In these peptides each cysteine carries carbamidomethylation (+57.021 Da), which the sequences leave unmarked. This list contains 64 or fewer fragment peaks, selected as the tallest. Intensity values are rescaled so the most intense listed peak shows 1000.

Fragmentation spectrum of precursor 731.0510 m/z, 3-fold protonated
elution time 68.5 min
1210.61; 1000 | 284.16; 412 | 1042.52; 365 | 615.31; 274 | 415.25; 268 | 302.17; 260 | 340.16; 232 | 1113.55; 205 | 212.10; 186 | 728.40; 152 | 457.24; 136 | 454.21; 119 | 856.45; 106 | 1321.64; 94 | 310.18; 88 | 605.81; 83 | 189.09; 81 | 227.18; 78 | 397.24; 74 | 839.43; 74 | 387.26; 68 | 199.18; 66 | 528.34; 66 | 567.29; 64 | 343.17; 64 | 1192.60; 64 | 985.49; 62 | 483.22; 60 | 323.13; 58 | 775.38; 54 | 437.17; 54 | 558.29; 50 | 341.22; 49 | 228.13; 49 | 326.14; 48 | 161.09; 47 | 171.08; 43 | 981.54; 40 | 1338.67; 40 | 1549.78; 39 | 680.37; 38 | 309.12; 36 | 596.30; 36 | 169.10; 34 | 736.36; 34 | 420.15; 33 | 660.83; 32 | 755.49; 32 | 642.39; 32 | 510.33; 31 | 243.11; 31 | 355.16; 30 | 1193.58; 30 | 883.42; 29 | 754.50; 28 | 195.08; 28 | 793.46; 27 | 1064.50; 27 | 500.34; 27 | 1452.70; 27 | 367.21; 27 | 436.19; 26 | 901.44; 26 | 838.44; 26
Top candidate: STLLINPNQPAGEQIGTFYK
Confidence: secure, 99%
Other candidates: none found
Mods: none
Formula: C99H155N25O31
Monoisotopic mass: 2190.1321 Da
Explained intensity: 90%
Backbone bonds with an ion: 17 of 19
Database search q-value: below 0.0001
From protein: GH64 domain-containing protein (SMACR_05339, A0A8S8ZZV5)
Residues: 388-407
Species: Sordaria macrospora
Order taken from the database: S1-T2, Y19-K20
Labelled peaks: 310.18 -> y2+; 457.24 -> y3+; 558.29 -> y4+; 615.31 -> y5+; 728.40 -> y6+; 856.45 -> y7+; 985.49 -> y8+; 1042.52 -> y9+; 1113.55 -> y10+; 1210.61 -> y11+; 605.81 -> y11++; 1338.67 -> y12+; 1452.70 -> y13+; 1549.78 -> y14+; 775.38 -> y14++; 189.09 -> b2+; 302.17 -> b3+; 415.25 -> b4+; 528.34 -> b5+; 642.39 -> b6+; 981.54 -> b9+; 838.44 -> y7-H2O+; 839.43 -> y7-NH3+; 1192.60 -> y11-H2O+; 1193.58 -> y11-NH3+; 1321.64 -> y12-NH3+; 660.83 -> y12-H2O++; 171.08 -> b2-H2O+; 284.16 -> b3-H2O+; 397.24 -> b4-H2O+; 510.33 -> b5-H2O+; 161.09 -> a2+; 387.26 -> a4+; 500.34 -> a5+; 169.10 -> internal-PA; 199.18 -> internal-LL-CO; 212.10 -> internal-NP; 227.18 -> internal-LL; 228.13 -> internal-IN; 243.11 -> internal-NQ; 326.14 -> internal-NPN; 340.16 -> internal-PNQ; 341.22 -> internal-LIN; 355.16 -> internal-PAGE; 454.21 -> internal-NPNQ; 483.22 -> internal-PAGEQ; 596.30 -> internal-PAGEQI

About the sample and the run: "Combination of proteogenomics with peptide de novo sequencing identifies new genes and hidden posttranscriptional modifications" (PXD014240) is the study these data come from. Species: Sordaria macrospora. Experimental condition: strain: R19027 (wild type); genotype: wild type; genome: PRJNA391581; material: mycelium; time: 7 days; medium: BMM liquid medium; method: trypsin digestion, pH 8. Digestion was done with trypsin.